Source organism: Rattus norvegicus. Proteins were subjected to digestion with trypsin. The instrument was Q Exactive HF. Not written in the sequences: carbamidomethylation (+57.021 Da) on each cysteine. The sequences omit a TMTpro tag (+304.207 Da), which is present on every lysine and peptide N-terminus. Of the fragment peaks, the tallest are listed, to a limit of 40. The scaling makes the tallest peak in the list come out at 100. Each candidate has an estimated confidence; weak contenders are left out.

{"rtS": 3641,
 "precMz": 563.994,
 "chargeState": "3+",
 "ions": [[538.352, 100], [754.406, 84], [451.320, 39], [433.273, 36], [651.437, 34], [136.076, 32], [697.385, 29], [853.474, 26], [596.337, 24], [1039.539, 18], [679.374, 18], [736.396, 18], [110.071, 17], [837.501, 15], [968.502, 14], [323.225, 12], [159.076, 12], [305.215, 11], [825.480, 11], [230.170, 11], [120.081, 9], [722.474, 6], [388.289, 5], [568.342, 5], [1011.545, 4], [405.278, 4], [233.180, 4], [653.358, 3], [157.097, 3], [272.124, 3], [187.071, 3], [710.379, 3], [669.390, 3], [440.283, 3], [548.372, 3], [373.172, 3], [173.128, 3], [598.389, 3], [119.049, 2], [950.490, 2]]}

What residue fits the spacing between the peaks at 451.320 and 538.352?
A residue mass of 87.032, that of serine (S), matches the observed gap of 87.032.

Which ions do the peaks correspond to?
{"136.076": "Y immonium", "157.097": "GV internal", "159.076": "TG internal", "187.071": "N[Deamidated]A internal", "272.124": "GVN[Deamidated] internal", "305.215": "intact tag", "373.172": "TGVN[Deamidated] internal", "405.278": "a(1)", "433.273": "b(1)", "451.320": "y(1)", "538.352": "y(2)", "568.342": "a(2)", "596.337": "b(2)", "651.437": "y(3)", "669.390": "a(3)", "679.374": "b(3)-H2O", "697.385": "b(3)", "722.474": "y(4)", "736.396": "b(4)-H2O", "754.406": "b(4)", "825.480": "a(5)", "837.501": "y(5)", "853.474": "b(5)", "950.490": "b(6)-H2O", "968.502": "b(6)", "1011.545": "a(7)", "1039.539": "b(7)"}

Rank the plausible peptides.
QYTGVN[Deamidated]AISK
Match confidence: very strong
Alternatives: none close

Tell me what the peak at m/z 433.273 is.
m/z 433.273 corresponds to b(1), i.e. the first residue (Q), charge 1+.